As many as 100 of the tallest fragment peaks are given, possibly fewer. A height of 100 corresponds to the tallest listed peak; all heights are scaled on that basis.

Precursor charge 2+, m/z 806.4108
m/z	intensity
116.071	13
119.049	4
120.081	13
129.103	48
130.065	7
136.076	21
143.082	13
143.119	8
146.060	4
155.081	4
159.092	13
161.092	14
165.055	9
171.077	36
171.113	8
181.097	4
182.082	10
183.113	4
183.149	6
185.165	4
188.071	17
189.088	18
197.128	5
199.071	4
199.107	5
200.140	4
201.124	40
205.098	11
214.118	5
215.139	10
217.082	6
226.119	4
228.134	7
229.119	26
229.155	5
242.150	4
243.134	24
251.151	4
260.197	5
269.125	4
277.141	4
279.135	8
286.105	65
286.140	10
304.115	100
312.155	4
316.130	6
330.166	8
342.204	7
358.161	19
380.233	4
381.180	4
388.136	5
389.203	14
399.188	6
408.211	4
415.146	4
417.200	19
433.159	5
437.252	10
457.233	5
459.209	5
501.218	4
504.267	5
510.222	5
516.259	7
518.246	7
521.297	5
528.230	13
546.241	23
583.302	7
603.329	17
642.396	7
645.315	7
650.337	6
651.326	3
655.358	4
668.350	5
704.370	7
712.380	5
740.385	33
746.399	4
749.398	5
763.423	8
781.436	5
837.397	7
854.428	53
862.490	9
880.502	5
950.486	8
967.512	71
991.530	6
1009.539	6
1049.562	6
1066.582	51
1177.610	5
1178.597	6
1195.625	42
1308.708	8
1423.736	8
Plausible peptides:
- STDLEVLNHRLEW (near certain)
PTMs: none | Precursor mass error: +1.1 ppm | Bond coverage: 10 of 12 | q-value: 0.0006 | Protein: Putative Vitamin B12 transporter BtuB (NITMOv2_1830, A0A0K2GBC1) | Position in protein: 346-358 | Neutral mass: 1610.807 Da | Residues whose order the peaks leave open: S1-T2, L11-E12
Fragment matches: 159.092 imm W | 161.092 a2 | 171.077 b2-H2O | 189.088 b2 | 199.071 internal TD-H2O | 200.140 internal LN-CO | 201.124 internal DL-CO | 205.098 y1 | 215.139 internal LE-CO | 217.082 internal TD | 228.134 internal LN | 229.119 internal DL | 243.134 internal LE | 286.105 b3-H2O | 304.115 b3 | 312.155 internal TDL-H2O | 316.130 y2-H2O | 330.166 internal TDL | 342.204 internal LEV | 358.161 internal DLE | 389.203 a4 | 399.188 b4-H2O | 408.211 internal NHR | 417.200 b4 | 457.233 internal DLEV | 459.209 internal TDLE | 518.246 a5 | 521.297 internal LNHR | 528.230 b5-H2O | 546.241 b5 | 583.302 b10 2+ | 603.329 y4 | 645.315 b6 | 704.370 b12 2+ | 740.385 y5 | 837.397 y6-NH3 | 854.428 y6 | 950.486 y7-NH3 | 967.512 y7 | 1049.562 y8-NH3 | 1066.582 y8 | 1177.610 y9-H2O | 1178.597 y9-NH3 | 1195.625 y9 | 1308.708 y10 | 1423.736 y11

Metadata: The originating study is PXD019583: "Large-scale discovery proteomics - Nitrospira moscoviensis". The material is from Nitrospira moscoviensis. Sample conditions: strain: M-1; genome: NZ_CP011801.1; material: cells; medium: NOB mineral salts medium with nitrite; setting: membrane bioreactor, steady state; extract: membrane protein fraction (DDM solubilised). The enzyme used for digestion was chymotrypsin. Recorded on Q Exactive.